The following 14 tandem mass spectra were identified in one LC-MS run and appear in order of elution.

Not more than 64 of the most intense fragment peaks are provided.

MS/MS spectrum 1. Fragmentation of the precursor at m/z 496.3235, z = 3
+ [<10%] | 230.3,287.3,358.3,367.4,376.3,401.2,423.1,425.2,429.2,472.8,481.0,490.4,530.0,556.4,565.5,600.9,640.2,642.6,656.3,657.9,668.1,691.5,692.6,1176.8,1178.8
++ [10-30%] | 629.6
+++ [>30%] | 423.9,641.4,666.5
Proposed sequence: [TMT6plex]-GAAPDLK[TMT6plex]K[TMT6plex]
Match probability: 99%
Lower-ranked matches: -
Modifications: a TMT 6/10/11-plex tag on the N-terminus, a TMT 6/10/11-plex tag on K7 and a TMT 6/10/11-plex tag on K8
Organism: Paratrimastix pyriformis
Peak assignments:
| m/z | ion |
|---|---|
| 423.9 | y3++ |
| 641.4 | b5 |
| 530.0 | y5++ |
| 565.5 | y6++ |
| 429.2 | b3 |
| 376.3 | y1 |
| 600.9 | y7++ |
| 287.3 | b1 |

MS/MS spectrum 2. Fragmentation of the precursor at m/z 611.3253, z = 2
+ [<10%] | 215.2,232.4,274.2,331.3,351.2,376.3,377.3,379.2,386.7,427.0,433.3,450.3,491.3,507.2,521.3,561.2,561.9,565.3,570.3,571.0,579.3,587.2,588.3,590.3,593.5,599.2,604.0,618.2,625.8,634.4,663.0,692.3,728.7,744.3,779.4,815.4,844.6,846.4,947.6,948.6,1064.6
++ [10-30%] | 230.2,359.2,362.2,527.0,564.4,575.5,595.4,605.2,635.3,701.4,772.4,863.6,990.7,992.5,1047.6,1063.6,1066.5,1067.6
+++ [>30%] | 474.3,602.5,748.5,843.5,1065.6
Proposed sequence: [TMT6plex]-EDLNAAFGR
Match probability: 99%
Lower-ranked matches: -
Modifications: a TMT 6/10/11-plex tag on the N-terminus
Organism: Paratrimastix pyriformis
Peak assignments:
| m/z | ion |
|---|---|
| 748.5 | y7 |
| 474.3 | b2 |
| 602.5 | p-H2O++ |
| 843.5 | b6 |
| 863.6 | y8 |
| 772.4 | b5 |
| 990.7 | b7 |
| 701.4 | b4 |
| 1047.6 | b8 |
| 362.2 | y3-NH3 |
| 635.3 | y6 |
| 359.2 | b1 |
| 587.2 | b3 |
| 521.3 | y5 |
| 450.3 | y4 |
| 215.2 | y2-NH3 |
| 379.2 | y3 |
| 570.3 | b3-NH3 |
| 331.3 | a1 |
| 844.6 | b6 isotope |
| 846.4 | y8-NH3 |
| 588.3 | b3 isotope |
| 433.3 | y4-NH3 |
| 618.2 | y6-NH3 |

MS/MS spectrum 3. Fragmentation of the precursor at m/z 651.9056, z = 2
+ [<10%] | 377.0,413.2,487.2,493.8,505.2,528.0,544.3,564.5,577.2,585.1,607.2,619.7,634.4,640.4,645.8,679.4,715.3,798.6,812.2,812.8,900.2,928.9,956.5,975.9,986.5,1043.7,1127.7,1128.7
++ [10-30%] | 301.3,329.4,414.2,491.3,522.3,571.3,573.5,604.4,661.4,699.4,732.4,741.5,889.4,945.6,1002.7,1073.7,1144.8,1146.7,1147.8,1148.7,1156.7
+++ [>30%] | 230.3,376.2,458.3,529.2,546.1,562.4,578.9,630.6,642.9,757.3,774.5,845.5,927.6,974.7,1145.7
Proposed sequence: [TMT6plex]-ALDIVGEK[TMT6plex]
Match probability: 99%
Lower-ranked matches: -
Modifications: a TMT 6/10/11-plex tag on the N-terminus and a TMT 6/10/11-plex tag on K8
Organism: Paratrimastix pyriformis
Peak assignments:
| m/z | ion |
|---|---|
| 927.6 | b7 |
| 376.2 | y1 |
| 529.2 | b3 |
| 642.9 | p-H2O++ |
| 774.5 | y5 |
| 562.4 | y3 |
| 661.4 | y4 |
| 741.5 | b5 |
| 889.4 | y6 |
| 301.3 | b1 |
| 414.2 | b2 |
| 1002.7 | y7 |
| 544.3 | y3-H2O |
| 505.2 | y2 |
| 798.6 | b6 |

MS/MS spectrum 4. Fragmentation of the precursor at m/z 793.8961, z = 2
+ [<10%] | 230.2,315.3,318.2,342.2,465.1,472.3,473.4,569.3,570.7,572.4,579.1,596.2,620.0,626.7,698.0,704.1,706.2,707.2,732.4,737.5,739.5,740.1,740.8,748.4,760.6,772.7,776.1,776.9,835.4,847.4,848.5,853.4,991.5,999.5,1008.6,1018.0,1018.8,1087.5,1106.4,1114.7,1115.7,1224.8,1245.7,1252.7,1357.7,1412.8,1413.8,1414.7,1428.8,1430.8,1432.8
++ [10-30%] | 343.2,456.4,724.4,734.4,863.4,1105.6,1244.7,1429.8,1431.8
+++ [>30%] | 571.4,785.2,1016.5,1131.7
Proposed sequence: [TMT6plex]-LLDYEQNFC[Carbamidomethyl]R
Match probability: 99%
Lower-ranked matches: -
Modifications: a TMT 6/10/11-plex tag on the N-terminus and carbamidomethylation on C9
Organism: Paratrimastix pyriformis
Peak assignments:
| m/z | ion |
|---|---|
| 1016.5 | y7 |
| 571.4 | b3 |
| 785.2 | p-H2O++ |
| 1131.7 | y8 |
| 1244.7 | y9 |
| 724.4 | y5 |
| 863.4 | b5 |
| 343.2 | b1 |
| 456.4 | b2 |
| 734.4 | b4 |
| 1105.6 | b7 |
| 991.5 | b6 |
| 1252.7 | b8 |
| 707.2 | y5-NH3 |
| 1412.8 | b9 |
| 315.3 | a1 |
| 853.4 | y6 |
| 572.4 | b3 isotope |
| 596.2 | y4 |
| 835.4 | y6-H2O |
| 318.2 | y2-NH3 |
| 1245.7 | y9 isotope |
| 465.1 | y3-NH3 |
| 579.1 | y4-NH3 |
| 999.5 | y7-NH3 |
| 1224.8 | a8 |
| 1087.5 | b7-H2O |
| 1106.4 | b7 isotope |
| 1413.8 | b9 isotope |

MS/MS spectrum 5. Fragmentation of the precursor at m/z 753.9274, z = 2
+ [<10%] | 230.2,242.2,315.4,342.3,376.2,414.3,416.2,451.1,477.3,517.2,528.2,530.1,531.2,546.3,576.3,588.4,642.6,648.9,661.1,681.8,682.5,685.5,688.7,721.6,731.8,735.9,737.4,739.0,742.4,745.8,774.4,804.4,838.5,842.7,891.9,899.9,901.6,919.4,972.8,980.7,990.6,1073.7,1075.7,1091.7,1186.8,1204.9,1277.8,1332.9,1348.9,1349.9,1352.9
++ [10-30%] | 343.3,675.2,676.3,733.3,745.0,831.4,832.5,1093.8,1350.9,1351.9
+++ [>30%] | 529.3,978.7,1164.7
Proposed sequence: [TMT6plex]-IADFGVSATLQR
Match probability: 99%
Lower-ranked matches: -
Modifications: a TMT 6/10/11-plex tag on the N-terminus
Organism: Paratrimastix pyriformis
Peak assignments:
| m/z | ion |
|---|---|
| 978.7 | y9 |
| 529.3 | b3 |
| 1164.7 | y11 |
| 832.5 | b6 |
| 745.0 | p-H2O++ |
| 675.2 | y6 |
| 343.3 | b1 |
| 831.4 | y8 |
| 733.3 | b5 |
| 1093.8 | y10 |
| 315.4 | a1 |
| 414.3 | b2 |
| 1332.9 | b11 |
| 1091.7 | b9 |
| 990.6 | b8 |
| 774.4 | y7 |
| 919.4 | b7 |
| 1204.9 | b10 |
| 901.6 | b7-H2O |
| 530.1 | b3 isotope |
| 1186.8 | b10-H2O |
| 588.4 | y5 |
| 517.2 | y4 |
| 416.2 | y3 |

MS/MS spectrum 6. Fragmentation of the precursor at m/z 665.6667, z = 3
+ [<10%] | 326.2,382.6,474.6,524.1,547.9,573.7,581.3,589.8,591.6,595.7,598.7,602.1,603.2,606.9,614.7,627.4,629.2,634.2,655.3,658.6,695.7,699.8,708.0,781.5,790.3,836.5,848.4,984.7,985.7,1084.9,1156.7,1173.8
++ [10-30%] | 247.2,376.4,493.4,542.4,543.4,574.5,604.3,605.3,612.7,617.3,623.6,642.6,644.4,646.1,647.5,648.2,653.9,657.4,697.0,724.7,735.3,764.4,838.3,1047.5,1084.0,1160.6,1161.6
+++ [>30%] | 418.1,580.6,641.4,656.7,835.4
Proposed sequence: [TMT6plex]-NLC[Carbamidomethyl]FAPDLPGDYDLR
Match probability: 90%
Lower-ranked matches: -
Modifications: a TMT 6/10/11-plex tag on the N-terminus and carbamidomethylation on C3
Organism: Paratrimastix pyriformis
Peak assignments:
| m/z | ion |
|---|---|
| 835.4 | y7 or b5 |
| 580.6 | y10++ or b8++ |
| 418.1 | y7++ |
| 1160.6 | b8 or y10 |
| 617.3 | b3 |
| 1047.5 | b7 |
| 764.4 | b4 |
| 629.2 | b9++ |

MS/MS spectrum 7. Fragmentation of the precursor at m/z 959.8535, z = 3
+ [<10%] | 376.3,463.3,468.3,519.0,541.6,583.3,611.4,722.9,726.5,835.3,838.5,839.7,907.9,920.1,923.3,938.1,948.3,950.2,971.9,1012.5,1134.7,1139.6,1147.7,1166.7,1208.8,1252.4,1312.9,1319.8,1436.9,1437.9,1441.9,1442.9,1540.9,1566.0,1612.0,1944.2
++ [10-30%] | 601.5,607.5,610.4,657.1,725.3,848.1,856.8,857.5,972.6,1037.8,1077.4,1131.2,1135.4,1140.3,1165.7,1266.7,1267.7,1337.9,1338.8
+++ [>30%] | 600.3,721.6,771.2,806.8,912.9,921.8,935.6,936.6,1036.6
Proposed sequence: [TMT6plex]-RVDPSQIGMVEVATETPIDFSK[TMT6plex]
Match probability: 99%
Lower-ranked matches: -
Modifications: a TMT 6/10/11-plex tag on the N-terminus and a TMT 6/10/11-plex tag on K22
Organism: Paratrimastix pyriformis
Peak assignments:
| m/z | ion |
|---|---|
| 935.6 | y6 |
| 921.8 | b15++ |
| 806.8 | b13++ |
| 600.3 | b3 |
| 721.6 | b11++ |
| 771.2 | b12++ |
| 936.6 | y6 isotope |
| 912.9 | b15-H2O++ or b15-NH3++ |
| 1036.6 | y7 |
| 610.4 | y3 |
| 856.8 | b14++ |
| 1266.7 | y9 |
| 1337.9 | y10 |
| 725.3 | y4 |
| 848.1 | b14-H2O++ |
| 601.5 | b3 isotope |
| 657.1 | b10++ |
| 1267.7 | y9 isotope |
| 607.5 | b9++ |
| 1338.8 | y10 isotope |
| 1165.7 | y8 |
| 1077.4 | b18++ |
| 468.3 | b2-NH3 or y6++ |
| 1134.7 | b19++ |
| 971.9 | b16++ |
| 1166.7 | y8 isotope |
| 726.5 | y4 isotope |
| 463.3 | y2 |
| 611.4 | y3 isotope |
| 1139.6 | y19++ |
| 838.5 | y5 |
| 376.3 | y1 |
| 1436.9 | y11 |
| 1566.0 | y12 |
| 519.0 | y7++ |
| 1437.9 | y11 isotope |
| 1312.9 | b10 |
| 1147.7 | y8-H2O |
| 1441.9 | b11 |
| 1442.9 | b11 isotope |
| 1612.0 | b13 |
| 1540.9 | b12 |
| 1319.8 | y10-H2O |

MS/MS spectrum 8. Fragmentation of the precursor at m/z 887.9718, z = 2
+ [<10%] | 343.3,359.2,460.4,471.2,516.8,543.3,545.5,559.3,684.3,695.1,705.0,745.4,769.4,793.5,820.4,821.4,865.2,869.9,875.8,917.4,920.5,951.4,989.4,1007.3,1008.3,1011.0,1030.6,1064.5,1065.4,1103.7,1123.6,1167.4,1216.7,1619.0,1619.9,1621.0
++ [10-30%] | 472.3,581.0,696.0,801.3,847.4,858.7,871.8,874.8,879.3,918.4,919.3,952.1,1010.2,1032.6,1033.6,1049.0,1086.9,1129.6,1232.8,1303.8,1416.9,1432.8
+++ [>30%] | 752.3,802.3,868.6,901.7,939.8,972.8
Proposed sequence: [TMT6plex]-LESWINMEALPSR
Match probability: 99%
Lower-ranked matches: -
Modifications: a TMT 6/10/11-plex tag on the N-terminus
Organism: Paratrimastix pyriformis
Peak assignments:
| m/z | ion |
|---|---|
| 972.8 | b6 |
| 1303.8 | y11 or b9 |
| 879.3 | p-H2O++ |
| 858.7 | b5 |
| 1232.8 | b8 |
| 1416.9 | b10 |
| 472.3 | y4 or b2 |
| 1432.8 | y12 |
| 543.3 | y5 |
| 1030.6 | y9 |
| 745.4 | b4 |
| 1216.7 | y10 |
| 917.4 | y8 |
| 559.3 | b3 |
| 1103.7 | b7 |
| 359.2 | y3 |
| 343.3 | b1 |

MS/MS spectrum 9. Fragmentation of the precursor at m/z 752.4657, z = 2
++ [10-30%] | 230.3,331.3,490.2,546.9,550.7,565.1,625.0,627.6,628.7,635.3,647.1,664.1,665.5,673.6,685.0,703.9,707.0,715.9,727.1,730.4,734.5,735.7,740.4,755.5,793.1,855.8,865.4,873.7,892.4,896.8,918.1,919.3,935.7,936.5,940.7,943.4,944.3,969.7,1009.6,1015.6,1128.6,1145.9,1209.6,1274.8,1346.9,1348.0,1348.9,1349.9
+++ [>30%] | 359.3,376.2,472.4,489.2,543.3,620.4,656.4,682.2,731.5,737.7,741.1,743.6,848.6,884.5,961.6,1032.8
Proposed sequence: [TMT6plex]-ELALVEMLK[TMT6plex]
Match probability: 99%
Lower-ranked matches: -
Modifications: a TMT 6/10/11-plex tag on the N-terminus and a TMT 6/10/11-plex tag on K9
Organism: Paratrimastix pyriformis
Peak assignments:
| m/z | ion |
|---|---|
| 656.4 | b4 |
| 376.2 | y1 |
| 543.3 | b3 |
| 848.6 | y5 |
| 620.4 | y3 |
| 743.6 | p-H2O++ |
| 961.6 | y6 |
| 1032.8 | y7 |
| 359.3 | b1 |
| 884.5 | b6 |
| 489.2 | y2 |
| 472.4 | b2 |
| 1145.9 | y8 |
| 1015.6 | b7 |
| 1128.6 | b8 |
| 331.3 | a1 |
| 490.2 | y2 isotope |
| 755.5 | b5 |

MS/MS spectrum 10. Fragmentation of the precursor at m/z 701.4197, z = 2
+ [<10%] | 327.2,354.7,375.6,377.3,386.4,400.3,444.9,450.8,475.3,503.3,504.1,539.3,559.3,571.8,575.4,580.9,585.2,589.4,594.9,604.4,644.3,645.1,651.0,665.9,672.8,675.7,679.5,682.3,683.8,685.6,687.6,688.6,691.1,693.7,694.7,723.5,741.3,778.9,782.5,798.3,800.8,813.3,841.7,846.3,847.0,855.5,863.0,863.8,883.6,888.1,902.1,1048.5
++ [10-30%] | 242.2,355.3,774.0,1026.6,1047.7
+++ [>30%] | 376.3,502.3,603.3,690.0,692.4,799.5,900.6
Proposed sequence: [Acetyl]-AQIFTPINVK[TMT6plex]
Match probability: 99%
Lower-ranked matches: -
Modifications: acetylation on the N-terminus and a TMT 6/10/11-plex tag on K10
Organism: Paratrimastix pyriformis
Peak assignments:
| m/z | ion |
|---|---|
| 799.5 | y5 |
| 692.4 | p-H2O++ |
| 603.3 | b5 |
| 900.6 | y6 |
| 502.3 | b4 |
| 376.3 | y1 |
| 355.3 | b3 |
| 1047.7 | y7 |
| 1026.6 | b9 |
| 242.2 | b2 |
| 589.4 | y3 |
| 580.9 | y8++ |
| 475.3 | y2 |
| 645.1 | y9++ |
| 327.2 | a3 |
| 604.4 | b5 isotope |
| 377.3 | y1 isotope |
| 782.5 | y5-NH3 |
| 1048.5 | y7 isotope |
| 685.6 | y4-NH3 |
| 503.3 | b4 isotope |

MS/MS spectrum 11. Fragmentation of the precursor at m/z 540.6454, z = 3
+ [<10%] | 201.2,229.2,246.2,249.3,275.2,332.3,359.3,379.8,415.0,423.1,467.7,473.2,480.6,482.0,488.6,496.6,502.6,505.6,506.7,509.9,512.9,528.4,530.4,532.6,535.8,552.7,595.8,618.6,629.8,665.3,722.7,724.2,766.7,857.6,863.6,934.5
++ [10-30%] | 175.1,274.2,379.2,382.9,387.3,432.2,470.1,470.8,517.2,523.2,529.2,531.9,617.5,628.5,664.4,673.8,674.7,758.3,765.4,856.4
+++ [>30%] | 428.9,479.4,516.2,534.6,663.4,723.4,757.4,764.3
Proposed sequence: [TMT6plex]-EGLVEVTFELVR
Match probability: 99%
Lower-ranked matches: -
Modifications: a TMT 6/10/11-plex tag on the N-terminus
Organism: Paratrimastix pyriformis
Peak assignments:
| m/z | ion |
|---|---|
| 479.4 | b7++ |
| 663.4 | y5 |
| 428.9 | b6++ |
| 757.4 | b5 |
| 764.3 | y6 |
| 534.6 | p-H2O+++ |
| 516.2 | y4 |
| 723.4 | b11++ |
| 382.9 | y6++ |
| 628.5 | b4 |
| 274.2 | y2 |
| 529.2 | b3 |
| 673.8 | b10++ |
| 758.3 | b5 isotope |
| 617.5 | b9++ |
| 387.3 | y3 |
| 432.2 | y7++ |
| 517.2 | y4 isotope |
| 856.4 | b6 |
| 664.4 | y5 isotope |
| 175.1 | y1 |
| 379.2 | b5++ |
| 765.4 | y6 isotope |
| 863.6 | y7 |
| 332.3 | y5++ |
| 857.6 | b6 isotope |
| 530.4 | b3 isotope |

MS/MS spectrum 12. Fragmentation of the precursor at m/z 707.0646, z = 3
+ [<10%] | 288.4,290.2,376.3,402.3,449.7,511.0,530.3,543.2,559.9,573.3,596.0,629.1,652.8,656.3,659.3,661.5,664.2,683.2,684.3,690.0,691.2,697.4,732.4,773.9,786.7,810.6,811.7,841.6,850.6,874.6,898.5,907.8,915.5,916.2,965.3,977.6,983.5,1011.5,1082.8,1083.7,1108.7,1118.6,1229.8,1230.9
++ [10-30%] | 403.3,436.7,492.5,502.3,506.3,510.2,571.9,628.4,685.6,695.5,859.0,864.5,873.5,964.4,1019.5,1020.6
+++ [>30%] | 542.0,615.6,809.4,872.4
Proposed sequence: [TMT6plex]-LTPTAQGLMLYQAVIDR
Match probability: 90%
Lower-ranked matches: -
Modifications: a TMT 6/10/11-plex tag on the N-terminus
Organism: Paratrimastix pyriformis
Peak assignments:
| m/z | ion |
|---|---|
| 809.4 | b13++ |
| 859.0 | b14++ |
| 964.4 | b16-H2O++ |
| 571.9 | b9++ |
| 695.5 | b5-H2O or y12-NH3++ |
| 506.3 | b8++ |
| 628.4 | b10++ |
| 864.5 | y7 |
| 502.3 | y4 |
| 403.3 | y3 |
| 685.6 | a5 |
| 449.7 | b7++ |
| 573.3 | y5 |
| 1108.7 | y9 |
| 977.6 | y8 |
| 898.5 | b7 |
| 290.2 | y2 |
| 841.6 | b6 |
| 773.9 | b12++ |
| 1011.5 | b8 |

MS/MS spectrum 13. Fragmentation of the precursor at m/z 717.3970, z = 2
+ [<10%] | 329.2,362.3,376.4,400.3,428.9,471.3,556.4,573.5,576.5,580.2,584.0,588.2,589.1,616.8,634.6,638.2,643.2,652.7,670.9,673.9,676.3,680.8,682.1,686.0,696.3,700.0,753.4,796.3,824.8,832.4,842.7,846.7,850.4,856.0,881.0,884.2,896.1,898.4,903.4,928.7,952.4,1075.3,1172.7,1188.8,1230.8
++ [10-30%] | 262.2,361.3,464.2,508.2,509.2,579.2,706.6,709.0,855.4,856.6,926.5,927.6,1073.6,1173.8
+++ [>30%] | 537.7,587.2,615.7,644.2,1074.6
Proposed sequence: [TMT6plex]-GLALGDVAFVGGE
Match probability: 90%
Lower-ranked matches: -
Modifications: a TMT 6/10/11-plex tag on the N-terminus
Organism: Paratrimastix pyriformis
Peak assignments:
| m/z | ion |
|---|---|
| 361.3 | y4 |
| 508.2 | y5 |
| 1073.6 | b9 |
| 926.5 | b8 |
| 262.2 | y3 |
| 855.4 | b7 |
| 579.2 | y6 |
| 1172.7 | b10 |
| 362.3 | y4 isotope |
| 832.4 | y9-H2O |
| 400.3 | b2 |
| 471.3 | b3 |
| 850.4 | y9 |
| 556.4 | a4 |

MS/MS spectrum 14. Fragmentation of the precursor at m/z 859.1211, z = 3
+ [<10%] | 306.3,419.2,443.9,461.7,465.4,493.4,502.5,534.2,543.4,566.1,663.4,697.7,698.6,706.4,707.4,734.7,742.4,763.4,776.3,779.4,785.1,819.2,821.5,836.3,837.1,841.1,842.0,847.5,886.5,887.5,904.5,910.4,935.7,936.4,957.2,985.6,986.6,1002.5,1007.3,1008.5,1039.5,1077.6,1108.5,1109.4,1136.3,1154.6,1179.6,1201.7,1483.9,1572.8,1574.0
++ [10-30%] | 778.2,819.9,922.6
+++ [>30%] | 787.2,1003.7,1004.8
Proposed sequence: [TMT6plex]-TVLYPTVPPQAATC[Carbamidomethyl]ALEDIMR
Match probability: 99%
Lower-ranked matches: -
Modifications: a TMT 6/10/11-plex tag on the N-terminus and carbamidomethylation on C14
Organism: Paratrimastix pyriformis
Peak assignments:
| m/z | ion |
|---|---|
| 787.2 | y14++ |
| 1003.7 | b7 |
| 1004.8 | b7 isotope |
| 778.2 | y14-H2O++ |
| 493.4 | b7-H2O++ |
| 706.4 | b4 |
| 1574.0 | y14 isotope |
| 1572.8 | y14 |
| 534.2 | y4 |
| 707.4 | b4 isotope |
| 502.5 | b7++ |
| 935.7 | y17++ |
| 847.5 | y7 |
| 985.6 | b7-H2O |
| 734.7 | b12++ |
| 886.5 | b6-H2O |
| 663.4 | y5 |
| 306.3 | y2 |
| 904.5 | b6 |
| 543.4 | b3 |
| 986.6 | b7-H2O isotope |
| 887.5 | b6-H2O isotope |
| 1179.6 | y10 |

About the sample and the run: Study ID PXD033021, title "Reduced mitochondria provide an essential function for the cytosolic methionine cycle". Source organism: Paratrimastix pyriformis. Experimental condition: material: cells; tmt channels: differential centrifugation subcellular fractions (LOPIT). Digestion was done with trypsin. These are CID spectra acquired on Orbitrap Fusion. Low-resolution MS/MS; allow 0.5 m/z on fragment masses.